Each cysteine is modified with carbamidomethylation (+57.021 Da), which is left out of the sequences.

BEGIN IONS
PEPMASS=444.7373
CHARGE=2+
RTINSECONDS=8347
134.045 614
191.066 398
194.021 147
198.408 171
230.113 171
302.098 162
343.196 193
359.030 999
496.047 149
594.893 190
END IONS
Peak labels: y1 = 134.045; y2 = 191.066; b3 = 230.113; b4 = 343.196; y3-H2O = 302.098
Match: TGALLLEGD
Reliability: 99%
Runners-up: none found
PTMs: none; Backbone bonds with an ion: 4 of 8; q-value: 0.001; Cleavage: one end was not made by the enzyme

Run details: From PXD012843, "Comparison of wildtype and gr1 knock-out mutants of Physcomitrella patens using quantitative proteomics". The sample was obtained from Physcomitrium patens. Experimental condition: material: protonema; treatment: high light; time: 1 h; mixed genotypes: wild type background (plastid roGFP2 sensor line) and gr1 knockout. The protein sample was treated with trypsin for digestion. Acquired on Q Exactive with HCD.